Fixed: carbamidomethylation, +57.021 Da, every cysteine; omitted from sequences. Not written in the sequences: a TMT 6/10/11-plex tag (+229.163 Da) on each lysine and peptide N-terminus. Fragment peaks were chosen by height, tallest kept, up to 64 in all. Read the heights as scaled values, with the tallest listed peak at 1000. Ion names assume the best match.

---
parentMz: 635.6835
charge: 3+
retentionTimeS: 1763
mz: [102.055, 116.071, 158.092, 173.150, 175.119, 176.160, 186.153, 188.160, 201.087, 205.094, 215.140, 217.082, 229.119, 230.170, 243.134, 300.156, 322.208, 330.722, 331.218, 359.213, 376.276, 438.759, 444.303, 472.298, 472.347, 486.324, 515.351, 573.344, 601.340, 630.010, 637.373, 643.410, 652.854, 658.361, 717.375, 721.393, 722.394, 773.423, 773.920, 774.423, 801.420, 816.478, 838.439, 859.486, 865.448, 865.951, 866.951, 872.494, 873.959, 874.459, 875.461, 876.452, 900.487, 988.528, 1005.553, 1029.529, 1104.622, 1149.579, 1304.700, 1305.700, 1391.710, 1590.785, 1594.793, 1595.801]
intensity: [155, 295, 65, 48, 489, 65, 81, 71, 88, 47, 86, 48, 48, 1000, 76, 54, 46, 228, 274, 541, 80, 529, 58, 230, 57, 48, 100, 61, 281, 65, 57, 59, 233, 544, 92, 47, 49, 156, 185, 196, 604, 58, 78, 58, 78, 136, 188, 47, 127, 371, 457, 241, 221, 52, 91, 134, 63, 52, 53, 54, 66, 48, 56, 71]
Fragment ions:
mz,ion
102.055,immonium E
158.092,y1-NH3
175.119,y1
230.170,cleaved tag
300.156,int(LDA)
322.208,y3-NH3(2+)
330.722,y3(2+)
331.218,a1
359.213,b1
444.303,a2
472.298,b2
515.351,y2-NH3
573.344,a3
601.340,b3
630.010,precursor-NH3(3+)
643.410,y3-NH3
652.854,y9(2+)
717.375,y10(2+)
773.920,y11(2+)
774.423,y11(2+) M+1
1304.700,y9
1305.700,y9 M+1
Interpretation: ELESELDAEQKR (high)
Elemental formula: C75[13C]8H139N19[15N]2O29 | Error: +1.6 ppm | Explained intensity: 44% | Bonds covered: 5 of 11 | Source protein: Myosin, heavy polypeptide 13, skeletal muscle (Myh13, B1AR69) | Observed mass: 1904.029 Da

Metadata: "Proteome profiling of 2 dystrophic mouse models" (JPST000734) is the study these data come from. Biological source: Mus musculus. Conditions of this sample: strain: C57BL/6 background; material: tibialis anterior muscle; health: mixed: healthy and Duchenne muscular dystrophy models; time: 80 weeks of age; multiplexed genotypes: wild type, mdx, mdx52 (3 mice each); fraction: IEF fraction 48. The protein sample was treated with trypsin for digestion. MS2 spectra: HCD, acquired on Q Exactive.